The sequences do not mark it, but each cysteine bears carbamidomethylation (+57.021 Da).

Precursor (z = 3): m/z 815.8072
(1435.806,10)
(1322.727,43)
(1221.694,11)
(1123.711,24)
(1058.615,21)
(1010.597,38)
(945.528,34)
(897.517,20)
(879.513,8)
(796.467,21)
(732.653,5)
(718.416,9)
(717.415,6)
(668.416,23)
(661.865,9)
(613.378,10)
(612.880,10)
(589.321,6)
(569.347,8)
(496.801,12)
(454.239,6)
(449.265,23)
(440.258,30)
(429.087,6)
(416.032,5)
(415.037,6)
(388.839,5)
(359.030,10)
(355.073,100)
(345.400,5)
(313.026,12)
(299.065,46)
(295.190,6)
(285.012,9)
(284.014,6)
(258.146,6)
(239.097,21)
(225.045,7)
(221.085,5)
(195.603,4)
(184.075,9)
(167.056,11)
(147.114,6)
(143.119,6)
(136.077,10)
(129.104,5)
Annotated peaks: 129.104 = y1-H2O, 136.077 = Y immonium, 147.114 = y1, 258.146 = y2-H2O, 440.258 = b8-H2O++, 449.265 = b8++, 496.801 = b9-H2O++, 569.347 = b5, 589.321 = y5, 612.880 = b11++, 613.378 = b11++ iso1, 661.865 = y11++, 668.416 = b6, 717.415 = y6, 718.416 = y12++, 796.467 = b7, 879.513 = b8-H2O, 897.517 = b8, 945.528 = y8, 1010.597 = b9, 1058.615 = y9, 1123.711 = b10, 1221.694 = y10, 1322.727 = y11, 1435.806 = y12
Possible sequences:
* RAVIEVQTLITYIDLKEALEK [99%]
Modified residues: none
Chemical formula: C111H189N27O34
Mass error: +4.4 ppm
Intensity explained: 58%
Protein match: BAG family molecular chaperone regulator 5 (BAG5, Q9UL15)
Protein positions: 334-354
Order not fixed by the main ion series: R1-E5, D14-L15, E17-E20

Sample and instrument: Sample: Homo sapiens. Proteins were proteolysed with trypsin. Which fragmentation method? HCD.